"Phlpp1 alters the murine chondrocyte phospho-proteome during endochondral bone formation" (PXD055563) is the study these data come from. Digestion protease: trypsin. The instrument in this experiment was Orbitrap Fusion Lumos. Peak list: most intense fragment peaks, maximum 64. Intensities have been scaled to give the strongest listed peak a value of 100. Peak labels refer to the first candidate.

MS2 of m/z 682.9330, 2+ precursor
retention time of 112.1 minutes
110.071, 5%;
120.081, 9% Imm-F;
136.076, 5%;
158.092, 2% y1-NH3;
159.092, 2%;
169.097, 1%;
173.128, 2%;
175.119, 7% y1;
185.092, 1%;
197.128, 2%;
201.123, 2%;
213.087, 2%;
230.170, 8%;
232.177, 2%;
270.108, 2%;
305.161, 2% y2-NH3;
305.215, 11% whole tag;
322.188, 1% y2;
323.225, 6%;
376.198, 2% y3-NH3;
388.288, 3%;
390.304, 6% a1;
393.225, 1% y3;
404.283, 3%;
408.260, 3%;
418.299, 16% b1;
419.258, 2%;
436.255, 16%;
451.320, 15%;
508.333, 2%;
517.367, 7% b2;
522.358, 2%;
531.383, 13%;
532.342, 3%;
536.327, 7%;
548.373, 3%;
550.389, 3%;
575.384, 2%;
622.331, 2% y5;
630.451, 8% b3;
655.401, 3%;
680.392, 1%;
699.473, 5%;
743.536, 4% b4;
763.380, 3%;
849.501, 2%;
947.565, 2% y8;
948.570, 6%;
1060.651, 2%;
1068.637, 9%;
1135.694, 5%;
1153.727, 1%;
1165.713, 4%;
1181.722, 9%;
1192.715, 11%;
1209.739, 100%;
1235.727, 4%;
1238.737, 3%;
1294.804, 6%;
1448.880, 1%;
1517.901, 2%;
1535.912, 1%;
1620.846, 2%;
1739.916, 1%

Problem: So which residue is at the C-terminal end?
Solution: Residue: arginine (R).

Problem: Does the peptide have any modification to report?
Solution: Affirmative: a TMTpro tag on the N-terminus.

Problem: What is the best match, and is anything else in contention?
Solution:
1. [TMTpro]-IVLLTQAFR | 99%

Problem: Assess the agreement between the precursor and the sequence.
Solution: Using the theoretical m/z of 682.9329, one obtains an error of +0.2 ppm.

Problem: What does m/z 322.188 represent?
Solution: m/z 322.188 is y2: the last 2 residues (FR), charge 1+.